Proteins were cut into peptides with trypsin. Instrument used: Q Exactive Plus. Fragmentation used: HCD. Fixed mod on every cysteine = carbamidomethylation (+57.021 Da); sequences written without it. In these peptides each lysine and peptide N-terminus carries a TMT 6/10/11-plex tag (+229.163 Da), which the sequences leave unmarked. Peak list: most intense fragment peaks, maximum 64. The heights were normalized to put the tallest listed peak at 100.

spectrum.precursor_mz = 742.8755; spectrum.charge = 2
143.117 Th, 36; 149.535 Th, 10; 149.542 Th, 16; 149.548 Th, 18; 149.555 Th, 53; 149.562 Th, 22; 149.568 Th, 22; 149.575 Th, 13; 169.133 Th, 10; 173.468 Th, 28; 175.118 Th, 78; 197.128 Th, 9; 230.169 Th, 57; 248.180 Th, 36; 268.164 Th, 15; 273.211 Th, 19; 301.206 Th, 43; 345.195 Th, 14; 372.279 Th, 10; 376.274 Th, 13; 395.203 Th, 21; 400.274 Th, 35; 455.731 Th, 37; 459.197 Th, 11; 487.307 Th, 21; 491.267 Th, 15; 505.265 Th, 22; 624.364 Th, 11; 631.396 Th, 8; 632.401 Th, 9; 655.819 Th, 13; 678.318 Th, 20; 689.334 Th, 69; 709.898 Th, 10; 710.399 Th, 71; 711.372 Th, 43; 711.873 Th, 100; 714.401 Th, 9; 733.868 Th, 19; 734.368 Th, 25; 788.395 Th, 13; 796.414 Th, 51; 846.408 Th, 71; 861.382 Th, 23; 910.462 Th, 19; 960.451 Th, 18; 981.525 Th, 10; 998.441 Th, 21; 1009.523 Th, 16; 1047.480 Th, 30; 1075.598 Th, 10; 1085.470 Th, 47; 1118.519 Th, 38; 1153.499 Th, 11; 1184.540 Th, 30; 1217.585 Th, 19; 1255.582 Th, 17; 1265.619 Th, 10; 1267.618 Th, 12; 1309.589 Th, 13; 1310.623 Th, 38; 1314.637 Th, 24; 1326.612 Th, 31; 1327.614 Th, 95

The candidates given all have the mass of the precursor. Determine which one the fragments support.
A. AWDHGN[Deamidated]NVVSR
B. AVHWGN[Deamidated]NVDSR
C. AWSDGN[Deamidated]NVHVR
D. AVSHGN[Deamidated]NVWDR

Option D, AVSHGN[Deamidated]NVWDR.

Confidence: confident
Marked peaks: y1 = 175.118 | y5 = 689.334 | y7 = 861.382 | y8 = 998.441 | y9 = 1085.470 | y10 = 1184.540 | b1 = 301.206 | b2 = 400.274 | b3 = 487.307 | b4 = 624.364 | b6 = 796.414 | b7 = 910.462 | b7^2 = 455.731 | b8 = 1009.523 | b8^2 = 505.265 | b10 = 1310.623 | b10^2 = 655.819 | y3-17 = 459.197 | a1 = 273.211 | a2 = 372.279 | a8 = 981.525 | prec-18^2 = 733.868 | cleaved tag = 230.169 | prec-18^2 13C = 734.368